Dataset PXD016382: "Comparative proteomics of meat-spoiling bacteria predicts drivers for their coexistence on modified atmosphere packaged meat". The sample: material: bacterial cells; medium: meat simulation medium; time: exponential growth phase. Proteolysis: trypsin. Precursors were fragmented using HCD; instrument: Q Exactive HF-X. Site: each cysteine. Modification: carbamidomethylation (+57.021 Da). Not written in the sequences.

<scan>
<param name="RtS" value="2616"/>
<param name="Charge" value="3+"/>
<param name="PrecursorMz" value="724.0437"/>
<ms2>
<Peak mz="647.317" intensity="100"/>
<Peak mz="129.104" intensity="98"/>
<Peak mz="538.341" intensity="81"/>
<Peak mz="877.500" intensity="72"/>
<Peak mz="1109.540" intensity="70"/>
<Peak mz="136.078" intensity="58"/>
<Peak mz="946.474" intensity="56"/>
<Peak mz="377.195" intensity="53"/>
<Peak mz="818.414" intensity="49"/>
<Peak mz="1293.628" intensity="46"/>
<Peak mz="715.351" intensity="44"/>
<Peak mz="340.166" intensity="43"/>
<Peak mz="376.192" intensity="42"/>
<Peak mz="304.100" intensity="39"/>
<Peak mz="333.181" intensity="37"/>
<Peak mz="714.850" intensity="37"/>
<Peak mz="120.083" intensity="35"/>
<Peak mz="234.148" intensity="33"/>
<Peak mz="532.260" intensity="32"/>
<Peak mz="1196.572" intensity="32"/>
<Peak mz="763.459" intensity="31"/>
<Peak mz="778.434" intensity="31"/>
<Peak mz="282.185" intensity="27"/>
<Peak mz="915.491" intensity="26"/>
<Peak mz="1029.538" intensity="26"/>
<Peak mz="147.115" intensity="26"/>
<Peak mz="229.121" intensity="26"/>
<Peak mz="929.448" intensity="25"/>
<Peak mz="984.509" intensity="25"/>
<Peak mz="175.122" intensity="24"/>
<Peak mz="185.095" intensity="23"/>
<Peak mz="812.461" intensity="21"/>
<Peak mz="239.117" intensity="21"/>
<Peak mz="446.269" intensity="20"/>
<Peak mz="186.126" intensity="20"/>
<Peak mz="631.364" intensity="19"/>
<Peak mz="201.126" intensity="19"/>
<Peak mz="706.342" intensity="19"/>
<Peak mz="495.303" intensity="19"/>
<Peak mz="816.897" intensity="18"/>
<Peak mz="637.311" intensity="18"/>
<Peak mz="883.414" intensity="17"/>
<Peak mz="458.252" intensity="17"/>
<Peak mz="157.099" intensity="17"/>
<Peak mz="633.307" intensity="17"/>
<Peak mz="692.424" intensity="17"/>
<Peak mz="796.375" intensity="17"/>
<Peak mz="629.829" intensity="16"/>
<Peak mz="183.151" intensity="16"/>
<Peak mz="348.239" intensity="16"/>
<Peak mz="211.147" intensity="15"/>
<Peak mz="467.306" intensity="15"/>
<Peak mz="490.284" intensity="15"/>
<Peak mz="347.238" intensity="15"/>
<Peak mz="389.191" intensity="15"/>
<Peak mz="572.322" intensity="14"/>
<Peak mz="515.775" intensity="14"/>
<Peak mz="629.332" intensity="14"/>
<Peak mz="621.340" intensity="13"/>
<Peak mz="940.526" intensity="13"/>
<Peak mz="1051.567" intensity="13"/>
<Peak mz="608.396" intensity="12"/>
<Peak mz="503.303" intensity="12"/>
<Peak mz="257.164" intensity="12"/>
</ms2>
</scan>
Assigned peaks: 647.317 y12(2+); 129.104 y1-H2O; 538.341 b6; 877.500 b10; 1109.540 y10; 136.078 imm(Y); 946.474 y9; 818.414 y8; 1293.628 y12; 340.166 internal PGAN; 333.181 y3; 120.083 imm(F); 1196.572 y11; 763.459 b9; 282.185 internal PLA; 147.115 y1; 929.448 y9-NH3; 185.095 internal PS; 446.269 y4; 186.126 internal GK; 816.897 y16(2+); 157.099 internal PS-CO; 692.424 b8; 183.151 internal PL-CO; 211.147 internal PL; 467.306 b5; 257.164 b3
Assignment: AGKPLAPGANPSYQD[Dehydrated]GAFLGEK (probable)
Mods: dehydration on D15; Formula: C98H148N26O30; Precursor error: +11.0 ppm; Cleavages seen: 13 of 21; Precursor neutral mass: 2169.109 Da